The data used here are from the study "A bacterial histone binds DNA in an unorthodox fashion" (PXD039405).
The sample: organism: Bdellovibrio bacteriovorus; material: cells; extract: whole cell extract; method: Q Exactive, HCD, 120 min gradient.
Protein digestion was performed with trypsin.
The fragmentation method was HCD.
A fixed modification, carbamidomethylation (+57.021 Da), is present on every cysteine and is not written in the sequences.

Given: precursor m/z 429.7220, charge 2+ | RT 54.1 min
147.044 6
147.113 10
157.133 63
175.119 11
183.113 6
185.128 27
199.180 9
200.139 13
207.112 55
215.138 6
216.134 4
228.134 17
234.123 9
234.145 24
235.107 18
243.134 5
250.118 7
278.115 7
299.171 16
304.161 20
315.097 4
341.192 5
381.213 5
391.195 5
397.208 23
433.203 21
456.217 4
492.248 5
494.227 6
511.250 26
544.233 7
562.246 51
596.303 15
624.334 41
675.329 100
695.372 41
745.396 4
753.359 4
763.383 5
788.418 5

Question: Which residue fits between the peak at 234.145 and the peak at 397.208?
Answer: The residue matching the gap of 163.063 is tyrosine (Y), residue mass 163.063.

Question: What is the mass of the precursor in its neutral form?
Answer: Using (m/z − 1.00728) × 2, the mass is 857.429 Da.

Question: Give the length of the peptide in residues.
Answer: Number of residues: 7.

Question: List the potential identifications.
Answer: {"YAINYSK": "firm, 99%"}

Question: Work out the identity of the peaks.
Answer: a_2 at 207.112, y_5 at 624.334, y_6 at 695.372, y_4 at 511.250, y_2 at 234.145, y_3 at 397.208, y_5-17^2 at 304.161, b_2 at 235.107, y_1 at 147.113, y_4-17 at 494.227, INY internal at 391.195, y_2-18 at 216.134
Likely also present: NIAIIAHVDHGK, charge 3, m/z 429.91; its peaks: b_2 at 228.134, b_3 at 299.171, y_3 at 341.192, y_4 at 456.217, y_7 at 763.383